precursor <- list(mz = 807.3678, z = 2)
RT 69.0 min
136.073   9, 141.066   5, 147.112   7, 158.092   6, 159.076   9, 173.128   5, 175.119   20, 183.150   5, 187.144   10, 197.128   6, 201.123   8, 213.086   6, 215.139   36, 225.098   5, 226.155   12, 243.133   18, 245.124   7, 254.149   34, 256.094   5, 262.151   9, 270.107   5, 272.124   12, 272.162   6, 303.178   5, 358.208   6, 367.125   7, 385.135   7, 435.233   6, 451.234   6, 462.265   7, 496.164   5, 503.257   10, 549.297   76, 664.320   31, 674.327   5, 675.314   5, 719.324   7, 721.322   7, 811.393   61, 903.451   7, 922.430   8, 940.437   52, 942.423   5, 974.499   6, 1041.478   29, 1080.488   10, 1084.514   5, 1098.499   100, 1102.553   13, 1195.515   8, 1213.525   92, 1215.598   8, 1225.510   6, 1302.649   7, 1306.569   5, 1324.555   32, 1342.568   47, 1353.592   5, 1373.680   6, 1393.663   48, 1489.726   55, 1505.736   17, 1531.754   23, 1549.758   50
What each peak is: 175.119: y1; 262.151: y2; 462.265: y4; 549.297: y5; 664.320: y6; 811.393: y7; 940.437: y8; 1041.478: y9; 1098.499: y10; 1213.525: y11; 1342.568: y12; 159.076: b2; 272.162: b3; 158.092: y1-NH3; 245.124: y2-NH3; 358.208: y3-NH3; 922.430: y8-H2O; 1080.488: y10-H2O; 1195.515: y11-H2O; 1324.555: y12-H2O; 719.324: y13-H2O++; 141.066: b2-H2O; 254.149: b3-H2O; 173.128: int SL-CO; 187.144: int TL-CO; 197.128: int TL-H2O; 201.123: int SL; 215.139: int TL; 243.133: int LE
Sequences that fit:
#1 GTLEDGTEFDSSLSR, probability 99%
Mods: none; Molecular formula: C66H104N18O29; Share of listed intensity explained: 65%; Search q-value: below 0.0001; From protein: peptidylprolyl isomerase (g.29403, A0A1B6GA79); Position in protein: 59-73

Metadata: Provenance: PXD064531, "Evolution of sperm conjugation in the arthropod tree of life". Conditions of this sample: organism: Cuerna striata; material: spermatostyles (pooled from several males); extract: SDS-PAGE gel slice, in-gel tryptic digest; fraction: gel slice 4. The digesting enzyme was trypsin. Mass spectrometer used: Orbitrap Fusion Lumos.